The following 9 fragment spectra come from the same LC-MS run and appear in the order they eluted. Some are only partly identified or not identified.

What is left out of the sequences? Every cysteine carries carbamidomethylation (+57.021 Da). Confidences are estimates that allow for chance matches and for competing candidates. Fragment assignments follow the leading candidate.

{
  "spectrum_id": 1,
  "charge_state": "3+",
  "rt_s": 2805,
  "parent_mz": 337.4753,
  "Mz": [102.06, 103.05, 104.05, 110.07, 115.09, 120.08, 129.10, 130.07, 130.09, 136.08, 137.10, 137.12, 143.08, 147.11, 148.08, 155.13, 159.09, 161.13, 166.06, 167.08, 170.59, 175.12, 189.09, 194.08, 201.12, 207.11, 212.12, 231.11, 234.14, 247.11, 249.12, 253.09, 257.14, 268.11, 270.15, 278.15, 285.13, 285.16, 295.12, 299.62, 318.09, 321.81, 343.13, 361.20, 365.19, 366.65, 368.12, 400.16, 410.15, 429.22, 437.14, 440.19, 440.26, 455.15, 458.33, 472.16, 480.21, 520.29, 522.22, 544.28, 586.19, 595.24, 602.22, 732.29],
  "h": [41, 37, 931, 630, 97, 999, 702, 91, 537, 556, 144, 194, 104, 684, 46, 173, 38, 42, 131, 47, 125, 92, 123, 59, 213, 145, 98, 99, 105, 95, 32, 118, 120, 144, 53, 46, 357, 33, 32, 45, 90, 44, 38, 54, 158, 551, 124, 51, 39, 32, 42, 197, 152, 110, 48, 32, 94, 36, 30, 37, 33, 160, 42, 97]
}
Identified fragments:
y1 147.11
y2 278.15
y3 365.19
y4 480.21
y5 595.24
y6 732.29
y6²⁺ 366.65
y7²⁺ 440.19
y1-H2O 129.10
y1-NH3 130.09
int(HD) 253.09
int(FH-CO) 257.14
int(FH) 285.13
int(DDS) 318.09
int(HDD) 368.12
int(FHD) 400.16
int(HDDS) 455.15
imm M 104.05
imm H 110.07
imm F 120.08
Possible sequences: {"MFHDDSMK": "almost certain"}

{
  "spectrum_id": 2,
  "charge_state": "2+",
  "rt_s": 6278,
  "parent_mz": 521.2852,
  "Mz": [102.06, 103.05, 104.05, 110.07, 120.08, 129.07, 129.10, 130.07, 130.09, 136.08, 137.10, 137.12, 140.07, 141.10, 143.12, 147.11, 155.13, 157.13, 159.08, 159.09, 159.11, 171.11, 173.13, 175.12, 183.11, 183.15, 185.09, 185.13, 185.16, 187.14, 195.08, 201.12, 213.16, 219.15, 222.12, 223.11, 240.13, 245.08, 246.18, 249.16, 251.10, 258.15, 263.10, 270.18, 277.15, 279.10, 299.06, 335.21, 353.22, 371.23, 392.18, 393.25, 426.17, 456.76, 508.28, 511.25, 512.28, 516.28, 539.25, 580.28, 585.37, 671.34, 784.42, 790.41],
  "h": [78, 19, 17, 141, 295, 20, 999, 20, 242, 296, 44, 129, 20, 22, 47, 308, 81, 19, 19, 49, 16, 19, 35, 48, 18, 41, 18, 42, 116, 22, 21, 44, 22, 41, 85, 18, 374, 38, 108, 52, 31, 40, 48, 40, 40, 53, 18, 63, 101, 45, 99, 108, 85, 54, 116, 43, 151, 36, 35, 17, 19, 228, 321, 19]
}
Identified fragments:
y1 147.11
y2 246.18
y3 393.25
y4 508.28
y5 671.34
y6 784.42
y7²⁺ 456.76
b2 258.15
b3 371.23
y1-H2O 129.10
y1-NH3 130.09
b2-H2O 240.13
b3-H2O 353.22
b4-H2O 516.28
a1 102.06
prec-H2O²⁺ 512.28
int(LY-CO) 249.16
int(YD-CO) 251.10
int(DF) 263.10
int(LY) 277.15
int(YD) 279.10
int(LYD) 392.18
int(YDF) 426.17
int(LYDF) 539.25
imm F 120.08
imm Y 136.08
Possible sequences: {"EKLYDFVK": "almost certain"}

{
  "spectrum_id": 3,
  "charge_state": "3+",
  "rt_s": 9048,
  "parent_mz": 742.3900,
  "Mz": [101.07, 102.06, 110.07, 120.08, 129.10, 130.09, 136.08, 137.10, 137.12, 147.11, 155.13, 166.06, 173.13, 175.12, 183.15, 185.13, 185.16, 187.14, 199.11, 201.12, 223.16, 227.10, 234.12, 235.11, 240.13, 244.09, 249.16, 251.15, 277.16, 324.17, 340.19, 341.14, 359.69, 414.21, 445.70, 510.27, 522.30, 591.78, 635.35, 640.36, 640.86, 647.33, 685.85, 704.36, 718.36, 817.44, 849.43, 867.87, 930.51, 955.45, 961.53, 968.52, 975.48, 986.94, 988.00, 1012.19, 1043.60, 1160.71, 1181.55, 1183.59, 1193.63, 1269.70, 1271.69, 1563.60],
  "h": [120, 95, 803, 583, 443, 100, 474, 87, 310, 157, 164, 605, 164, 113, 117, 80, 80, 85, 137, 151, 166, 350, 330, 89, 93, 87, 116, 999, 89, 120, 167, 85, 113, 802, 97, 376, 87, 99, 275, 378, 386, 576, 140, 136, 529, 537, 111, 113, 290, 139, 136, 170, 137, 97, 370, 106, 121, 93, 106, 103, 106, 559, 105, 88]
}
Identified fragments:
y1 175.12
y4 510.27
y5 647.33
y5²⁺ 324.17
y6 718.36
y6²⁺ 359.69
y7 817.44
y8 930.51
y9 1043.60
y9²⁺ 522.30
y11 1269.70
y11²⁺ 635.35
y15²⁺ 849.43
b2 251.15
b3 414.21
b8 955.45
b10 1181.55
b12²⁺ 704.36
a2 223.16
int(EP-CO) 199.11
int(EP) 227.10
int(AY) 235.11
int(NE) 244.09
int(YI-CO) 249.16
int(YI) 277.16
int(PEL) 340.19
int(NEP) 341.14
imm Q 101.07
imm E 102.06
imm H 110.07
imm Y 136.08
Possible sequences: {"IHYIGQNEPELLVAHAYTR selected as M+1": "highly likely"}

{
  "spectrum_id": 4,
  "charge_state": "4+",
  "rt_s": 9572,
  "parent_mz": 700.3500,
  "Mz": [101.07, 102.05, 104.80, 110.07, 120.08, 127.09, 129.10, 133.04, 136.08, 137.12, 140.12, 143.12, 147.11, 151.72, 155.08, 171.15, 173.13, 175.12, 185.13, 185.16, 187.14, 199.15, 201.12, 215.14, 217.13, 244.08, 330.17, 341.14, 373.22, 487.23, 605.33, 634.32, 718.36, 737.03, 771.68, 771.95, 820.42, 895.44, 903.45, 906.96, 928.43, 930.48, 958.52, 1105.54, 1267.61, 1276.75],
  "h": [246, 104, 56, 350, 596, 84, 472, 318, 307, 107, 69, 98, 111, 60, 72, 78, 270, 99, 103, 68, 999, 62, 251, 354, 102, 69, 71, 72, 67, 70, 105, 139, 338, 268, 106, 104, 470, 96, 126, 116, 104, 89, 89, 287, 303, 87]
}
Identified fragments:
y1 175.12
y5 605.33
y11 1267.61
y11²⁺ 634.32
y14²⁺ 820.42
y19³⁺ 718.36
y20²⁺ 1105.54
b2 215.14
a2 187.14
int(GP-CO) 127.09
int(GP) 155.08
int(LS-CO) 173.13
int(LS) 201.12
int(ELS) 330.17
int(PFK) 373.22
imm E 102.05
imm H 110.07
imm F 120.08
imm C(cam) 133.04
Possible sequences: {"TLCTLGPN(deam)ETAPFKPEGELHELSTR": "highly likely"}

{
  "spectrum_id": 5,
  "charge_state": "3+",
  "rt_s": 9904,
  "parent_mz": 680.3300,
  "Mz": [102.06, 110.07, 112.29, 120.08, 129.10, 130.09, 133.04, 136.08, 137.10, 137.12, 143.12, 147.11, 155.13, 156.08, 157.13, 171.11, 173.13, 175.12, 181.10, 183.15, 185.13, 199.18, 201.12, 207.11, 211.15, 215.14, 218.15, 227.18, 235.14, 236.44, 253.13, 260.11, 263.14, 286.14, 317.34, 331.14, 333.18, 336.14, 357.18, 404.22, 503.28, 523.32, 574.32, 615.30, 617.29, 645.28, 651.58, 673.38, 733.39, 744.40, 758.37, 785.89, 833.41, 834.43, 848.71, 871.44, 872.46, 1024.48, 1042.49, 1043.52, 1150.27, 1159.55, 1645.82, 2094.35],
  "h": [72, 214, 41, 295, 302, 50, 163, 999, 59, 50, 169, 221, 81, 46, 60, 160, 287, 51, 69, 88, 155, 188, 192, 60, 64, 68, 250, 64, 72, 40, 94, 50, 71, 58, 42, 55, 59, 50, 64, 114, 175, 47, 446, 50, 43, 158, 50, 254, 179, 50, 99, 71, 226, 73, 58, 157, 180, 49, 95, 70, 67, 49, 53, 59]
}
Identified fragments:
y1 147.11
y2 218.15
y3 333.18
y4 404.22
y5 503.28
y6 574.32
y7 673.38
y8 833.41
b5 645.28
b6 758.37
b7 871.44
b9 1043.52
y1-H2O 129.10
y1-NH3 130.09
y2-NH3 201.12
a2 207.11
a5 617.29
int(LG-CO) 143.12
int(LG) 171.11
int(IL-CO) 199.18
int(IL) 227.18
int(CV) 260.11
int(LGN(deam)) 286.14
int(CVA) 331.14
int(AVAD) 357.18
imm H 110.07
imm C(cam) 133.04
imm Y 136.08
Possible sequences: {"AYCHILLGN(deam)YCVAVADAK": "almost certain"}

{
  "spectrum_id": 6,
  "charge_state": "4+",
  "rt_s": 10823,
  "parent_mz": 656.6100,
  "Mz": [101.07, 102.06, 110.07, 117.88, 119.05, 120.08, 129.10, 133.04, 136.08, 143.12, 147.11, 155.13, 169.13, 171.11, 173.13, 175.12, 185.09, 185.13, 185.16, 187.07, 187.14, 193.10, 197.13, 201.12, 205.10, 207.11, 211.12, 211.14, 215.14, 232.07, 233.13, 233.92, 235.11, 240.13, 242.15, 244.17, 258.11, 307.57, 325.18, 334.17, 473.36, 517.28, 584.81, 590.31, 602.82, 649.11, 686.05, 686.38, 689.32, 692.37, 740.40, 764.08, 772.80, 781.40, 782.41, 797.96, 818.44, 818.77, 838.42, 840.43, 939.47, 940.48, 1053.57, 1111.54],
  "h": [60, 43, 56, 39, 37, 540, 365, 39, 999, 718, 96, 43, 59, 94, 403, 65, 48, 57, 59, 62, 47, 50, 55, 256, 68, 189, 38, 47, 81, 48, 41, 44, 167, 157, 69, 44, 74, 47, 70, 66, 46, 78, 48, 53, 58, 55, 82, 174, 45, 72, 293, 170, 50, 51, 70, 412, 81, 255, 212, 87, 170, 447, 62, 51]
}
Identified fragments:
y1 147.11
y4 517.28
y14²⁺ 797.96
y18³⁺ 686.05
y19³⁺ 740.40
y20³⁺ 764.08
y21³⁺ 818.44
b2 171.11
b3 334.17
y1-H2O 129.10
a2 143.12
int(PS) 185.09
int(AI) 185.13
int(GF) 205.10
int(YA-CO) 207.11
int(IP) 211.14
int(YA) 235.11
int(IQ) 242.15
imm Q 101.07
imm E 102.06
imm F 120.08
imm C(cam) 133.04
imm Y 136.08
y18³⁺ M+1 686.38
Possible sequences: {"GIYAYGFEKPSAIQQRAIIPCIK": "about even", "GIYAYGFEKPSAIQQRAILPCIK": "about even"}
These differ only by I and L, which have the same mass.

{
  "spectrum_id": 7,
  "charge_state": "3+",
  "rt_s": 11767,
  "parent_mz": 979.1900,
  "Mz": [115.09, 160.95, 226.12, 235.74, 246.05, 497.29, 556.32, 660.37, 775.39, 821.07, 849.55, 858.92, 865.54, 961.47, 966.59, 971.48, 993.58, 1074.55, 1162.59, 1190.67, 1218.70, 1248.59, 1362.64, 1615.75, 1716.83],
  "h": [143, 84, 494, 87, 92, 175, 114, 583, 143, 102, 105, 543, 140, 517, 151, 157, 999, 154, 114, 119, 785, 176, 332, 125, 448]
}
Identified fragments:
y6 660.37
y7 775.39
y8 961.47
y9 1074.55
y11 1248.59
y12 1362.64
y16 1716.83
y16²⁺ 858.92
y18²⁺ 971.48
b5 556.32
b8 865.54
b9 993.58
b9²⁺ 497.29
b11 1218.70
int(QP) 226.12
Possible sequences: {"AVQTRPVLQPQPGSLNSSIWDGSEVLR selected as M+1": "highly likely"}

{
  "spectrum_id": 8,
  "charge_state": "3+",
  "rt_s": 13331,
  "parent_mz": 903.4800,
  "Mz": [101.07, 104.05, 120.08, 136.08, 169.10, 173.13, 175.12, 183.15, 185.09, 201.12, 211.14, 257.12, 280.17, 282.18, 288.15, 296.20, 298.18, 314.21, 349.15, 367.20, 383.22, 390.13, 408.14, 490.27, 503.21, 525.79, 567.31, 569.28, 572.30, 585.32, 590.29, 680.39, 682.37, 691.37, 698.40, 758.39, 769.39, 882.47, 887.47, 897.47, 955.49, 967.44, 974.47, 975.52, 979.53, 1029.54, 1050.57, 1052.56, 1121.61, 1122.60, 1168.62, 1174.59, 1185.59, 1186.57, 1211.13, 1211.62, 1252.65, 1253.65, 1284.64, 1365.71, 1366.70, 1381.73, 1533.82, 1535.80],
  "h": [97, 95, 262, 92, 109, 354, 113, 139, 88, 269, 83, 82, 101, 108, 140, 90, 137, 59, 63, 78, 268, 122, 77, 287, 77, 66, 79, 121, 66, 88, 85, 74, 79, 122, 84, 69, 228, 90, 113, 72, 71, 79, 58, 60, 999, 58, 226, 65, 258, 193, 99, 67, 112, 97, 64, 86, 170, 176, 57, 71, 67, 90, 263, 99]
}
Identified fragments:
y1 175.12
y3 383.22
y5 569.28
y6 682.37
y7 769.39
y8 882.47
y9 979.53
y9²⁺ 490.27
y10 1050.57
y10²⁺ 525.79
y11 1121.61
y12 1252.65
y13 1365.71
y15 1533.82
b2 201.12
b3 288.15
b6 585.32
b7 698.40
b11 1174.59
b4-H2O 367.20
b6-H2O 567.31
b7-H2O 680.39
b10-NH3 1029.54
b12-H2O 1253.65
a2 173.13
prec-NH3³⁺ 897.47
int(PA) 169.10
int(PL-CO) 183.15
int(SP) 185.09
int(PL) 211.14
int(QQ) 257.12
int(LSP-H2O) 280.17
int(PAL) 282.18
int(SLL-H2O) 296.20
int(LSP) 298.18
int(SLL) 314.21
int(GYQ) 349.15
imm Q 101.07
imm M 104.05
imm Y 136.08
Possible sequences: {"SLSPSLLGYQQPALMAAPLSLADAHR selected as M+1": "more likely than not", "SLSPSLLGYQ(deam)QPALMAAPLSLADAHR": "less likely"}
Deamidation and a 13C precursor both add about 1 Da.

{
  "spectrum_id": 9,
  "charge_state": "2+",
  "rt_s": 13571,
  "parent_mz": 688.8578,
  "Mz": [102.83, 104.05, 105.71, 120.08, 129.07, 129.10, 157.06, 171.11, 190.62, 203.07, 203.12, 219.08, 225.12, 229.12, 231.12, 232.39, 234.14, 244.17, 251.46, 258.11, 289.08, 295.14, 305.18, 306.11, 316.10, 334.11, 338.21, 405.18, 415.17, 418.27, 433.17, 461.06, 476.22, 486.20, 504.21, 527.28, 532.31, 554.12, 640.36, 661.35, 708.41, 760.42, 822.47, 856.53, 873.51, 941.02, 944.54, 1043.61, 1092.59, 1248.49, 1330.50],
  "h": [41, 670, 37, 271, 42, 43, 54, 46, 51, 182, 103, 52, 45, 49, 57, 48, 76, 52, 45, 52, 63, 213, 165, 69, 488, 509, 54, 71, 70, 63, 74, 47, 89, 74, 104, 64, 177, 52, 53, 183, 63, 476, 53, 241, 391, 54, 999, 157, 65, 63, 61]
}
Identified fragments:
y2 234.14
y3 305.18
y4 418.27
y5 532.31
y6 661.35
y7 760.42
y8 873.51
y9 944.54
y10 1043.61
b2 203.07
b3 334.11
b4 433.17
b5 504.21
y1-H2O 129.10
b3-H2O 316.10
b4-H2O 415.17
b5-H2O 486.20
a3 306.11
a4 405.18
a5 476.22
int(VA) 171.11
int(MV-CO) 203.12
int(SM) 219.08
int(VE) 229.12
int(MV) 231.12
imm M 104.05
Possible sequences: {"N(deam)SMVALVENLASK": "almost certain"}

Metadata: The material is from Homo sapiens. Conditions of this sample: material: formalin-fixed paraffin-embedded tumor tissue; clinical group: diffuse large B-cell lymphoma; mixed: patient tumor and super-SILAC cell line standard; extract: tryptic peptides, strong anion exchange fractionation. Protease: trypsin. Peptide fragmentation: HCD.